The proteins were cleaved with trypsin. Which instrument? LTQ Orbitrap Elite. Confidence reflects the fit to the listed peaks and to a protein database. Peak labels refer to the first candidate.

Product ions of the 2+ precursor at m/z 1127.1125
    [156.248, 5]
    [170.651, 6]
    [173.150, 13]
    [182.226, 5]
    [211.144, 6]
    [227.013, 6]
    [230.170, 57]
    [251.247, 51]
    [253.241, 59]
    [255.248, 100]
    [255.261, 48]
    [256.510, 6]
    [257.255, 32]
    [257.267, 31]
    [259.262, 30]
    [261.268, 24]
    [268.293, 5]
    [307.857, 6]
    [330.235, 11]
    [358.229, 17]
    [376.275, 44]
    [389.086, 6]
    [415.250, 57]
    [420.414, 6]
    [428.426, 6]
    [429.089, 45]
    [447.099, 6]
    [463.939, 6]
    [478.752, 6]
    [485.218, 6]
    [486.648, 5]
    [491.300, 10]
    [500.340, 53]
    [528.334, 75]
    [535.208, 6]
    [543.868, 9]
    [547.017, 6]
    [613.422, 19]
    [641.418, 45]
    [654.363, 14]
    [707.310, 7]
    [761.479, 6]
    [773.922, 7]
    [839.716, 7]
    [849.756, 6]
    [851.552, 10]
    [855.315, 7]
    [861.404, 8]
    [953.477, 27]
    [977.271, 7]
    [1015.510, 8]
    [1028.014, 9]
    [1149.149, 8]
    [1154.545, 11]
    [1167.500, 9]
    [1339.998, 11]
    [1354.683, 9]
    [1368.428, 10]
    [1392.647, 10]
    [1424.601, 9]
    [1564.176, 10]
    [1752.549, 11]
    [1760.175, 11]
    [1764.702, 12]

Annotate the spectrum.
376.28 y(1) +K(tmt), 491.30 y(2) +D, 654.36 y(3) +Y, 953.48 y(6) +PSD, 1154.55 y(8) +SN, 358.23 b(1) +(tmt)-Q, 415.25 b(2) +G, 528.33 b(3) +L, 641.42 b(4) +L, 851.55 b(6) +PL, 330.24 a(1), 500.34 a(3), 613.42 a(4), 230.17 cleaved tag

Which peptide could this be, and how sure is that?
1. (tmt)-QGLLPLTFSNPSDYDK(tmt) (0.99)